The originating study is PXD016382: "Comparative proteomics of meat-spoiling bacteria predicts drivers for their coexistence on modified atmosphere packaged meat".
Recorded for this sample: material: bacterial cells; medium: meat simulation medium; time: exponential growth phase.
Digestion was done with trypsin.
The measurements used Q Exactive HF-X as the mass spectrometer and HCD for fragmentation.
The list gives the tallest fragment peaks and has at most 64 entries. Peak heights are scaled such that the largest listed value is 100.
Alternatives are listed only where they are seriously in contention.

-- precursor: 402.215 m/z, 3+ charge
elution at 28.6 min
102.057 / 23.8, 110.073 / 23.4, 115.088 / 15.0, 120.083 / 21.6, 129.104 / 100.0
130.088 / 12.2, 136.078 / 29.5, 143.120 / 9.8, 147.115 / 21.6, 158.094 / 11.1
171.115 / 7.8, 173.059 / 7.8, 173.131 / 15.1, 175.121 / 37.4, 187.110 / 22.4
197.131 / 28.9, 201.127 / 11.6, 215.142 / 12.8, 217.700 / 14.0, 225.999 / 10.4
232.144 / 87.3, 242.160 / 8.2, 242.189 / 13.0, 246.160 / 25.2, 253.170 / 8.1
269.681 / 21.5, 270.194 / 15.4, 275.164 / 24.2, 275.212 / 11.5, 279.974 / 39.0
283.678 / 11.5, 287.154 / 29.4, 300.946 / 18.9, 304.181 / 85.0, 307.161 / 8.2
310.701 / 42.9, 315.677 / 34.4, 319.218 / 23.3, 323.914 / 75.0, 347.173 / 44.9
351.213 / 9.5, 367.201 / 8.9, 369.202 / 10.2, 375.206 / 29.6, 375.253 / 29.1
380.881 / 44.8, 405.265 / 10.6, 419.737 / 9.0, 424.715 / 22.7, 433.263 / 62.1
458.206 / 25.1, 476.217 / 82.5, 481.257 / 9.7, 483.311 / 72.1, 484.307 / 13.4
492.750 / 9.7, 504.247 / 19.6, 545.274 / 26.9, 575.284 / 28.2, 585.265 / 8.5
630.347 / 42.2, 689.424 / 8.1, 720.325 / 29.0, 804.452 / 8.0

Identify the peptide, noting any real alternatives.
IRVNM(ox)VEDGR, confident

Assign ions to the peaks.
{"imm(E)": 102.057, "y1-17": 158.094, "y1": 175.121, "y2": 232.144, "b4^2+": 242.160, "b2-17": 253.170, "b2": 270.194, "b5-17^2+": 307.161, "b5^2+": 315.677, "y3": 347.173, "parent-64^3+": 380.881, "y4-18": 458.206, "y4": 476.217, "b4": 483.311, "y5": 575.284, "b5": 630.347}

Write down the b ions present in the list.
b2, b4 and b5.

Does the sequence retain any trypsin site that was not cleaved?
1, C-terminal to R2.

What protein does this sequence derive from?
Septum site-determining protein MinD (minD, A0A1D2KDS7, Brochothrix thermosphacta), residues 175 to 184.